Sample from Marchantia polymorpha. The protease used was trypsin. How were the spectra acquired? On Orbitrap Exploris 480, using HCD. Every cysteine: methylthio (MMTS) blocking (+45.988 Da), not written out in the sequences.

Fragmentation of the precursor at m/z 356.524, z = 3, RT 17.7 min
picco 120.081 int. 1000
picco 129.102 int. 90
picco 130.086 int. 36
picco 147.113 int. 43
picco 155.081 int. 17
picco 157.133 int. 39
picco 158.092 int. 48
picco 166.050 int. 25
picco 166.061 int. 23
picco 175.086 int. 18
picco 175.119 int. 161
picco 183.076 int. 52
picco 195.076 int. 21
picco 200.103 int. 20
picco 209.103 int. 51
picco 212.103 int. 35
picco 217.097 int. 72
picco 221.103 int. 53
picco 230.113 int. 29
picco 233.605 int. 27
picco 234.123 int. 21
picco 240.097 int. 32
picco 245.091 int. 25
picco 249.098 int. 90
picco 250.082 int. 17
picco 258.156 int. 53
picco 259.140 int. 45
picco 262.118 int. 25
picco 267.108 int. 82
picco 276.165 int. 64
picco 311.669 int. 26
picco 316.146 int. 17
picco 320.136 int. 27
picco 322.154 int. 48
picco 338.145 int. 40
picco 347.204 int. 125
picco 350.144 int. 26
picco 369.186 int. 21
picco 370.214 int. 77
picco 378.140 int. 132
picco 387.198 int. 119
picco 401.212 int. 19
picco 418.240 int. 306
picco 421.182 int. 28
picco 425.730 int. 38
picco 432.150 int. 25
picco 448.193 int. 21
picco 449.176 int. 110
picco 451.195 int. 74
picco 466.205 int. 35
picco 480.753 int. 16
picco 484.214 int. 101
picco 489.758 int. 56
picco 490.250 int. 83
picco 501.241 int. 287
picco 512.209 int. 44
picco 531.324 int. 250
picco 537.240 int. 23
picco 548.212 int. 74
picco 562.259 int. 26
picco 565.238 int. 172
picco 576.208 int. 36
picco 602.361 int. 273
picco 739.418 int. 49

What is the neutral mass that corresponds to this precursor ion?
Applying (m/z − 1.00728) × 3 yields 1066.550 Da.

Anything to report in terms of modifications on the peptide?
No modifications to list.

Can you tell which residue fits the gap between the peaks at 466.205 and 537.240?
Delta = 71.035; match: alanine (A) (residue mass 71.037).

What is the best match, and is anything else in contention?
AQEHALAATR (very strong)

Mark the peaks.
418.240 -> y4; 602.361 -> y6; 531.324 -> y5; 175.119 -> y1; 347.204 -> y3; 449.176 -> b4-NH3; 490.250 -> y9-NH3^2; 370.214 -> y7^2; 276.165 -> y2; 489.758 -> y9-H2O^2; 258.156 -> y2-H2O; 183.076 -> b2-NH3; 739.418 -> y7; 158.092 -> y1-NH3; 259.140 -> y2-NH3; 338.145 -> internal EHA; 425.730 -> y8-H2O^2; 466.205 -> b4; 233.605 -> b4^2; 320.136 -> internal EHA-H2O; 537.240 -> b5; 448.193 -> b4-H2O; 200.103 -> b2; 401.212 -> y4-NH3